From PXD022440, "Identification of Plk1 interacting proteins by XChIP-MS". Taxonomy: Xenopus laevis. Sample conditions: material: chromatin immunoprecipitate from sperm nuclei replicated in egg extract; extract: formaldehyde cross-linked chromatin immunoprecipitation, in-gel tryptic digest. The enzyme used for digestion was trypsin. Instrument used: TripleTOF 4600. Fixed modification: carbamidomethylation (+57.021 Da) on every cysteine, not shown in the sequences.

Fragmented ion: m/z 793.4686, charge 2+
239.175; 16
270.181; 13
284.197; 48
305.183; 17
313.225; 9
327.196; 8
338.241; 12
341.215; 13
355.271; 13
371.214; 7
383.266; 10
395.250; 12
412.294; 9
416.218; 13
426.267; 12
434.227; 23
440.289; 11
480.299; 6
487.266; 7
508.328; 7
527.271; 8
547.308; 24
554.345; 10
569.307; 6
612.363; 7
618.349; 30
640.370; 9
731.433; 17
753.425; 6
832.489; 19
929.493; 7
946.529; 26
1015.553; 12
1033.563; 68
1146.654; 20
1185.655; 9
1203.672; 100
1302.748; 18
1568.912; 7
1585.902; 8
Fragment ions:
270.181,int. GLV
284.197,b3
305.183,y3
355.271,a4
383.266,b4
412.294,a5
416.218,y4-H2O
434.227,y4
440.289,b5
547.308,y5
618.349,y6
731.433,y7
832.489,y8
929.493,y9-NH3
946.529,y9
1015.553,y10-H2O
1033.563,y10
1146.654,y11
1185.655,y12-H2O
1203.672,y12
1302.748,y13
Proposed sequence: LGLVGLSNTLAIEGTK (0.99)
Calculated monoisotopic mass: 1584.9087 Da | Cleavages seen: 11 of 15 | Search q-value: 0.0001 | Observed mass: 1584.923 Da | Residues whose order the peaks leave open: L1-L3, G14-K16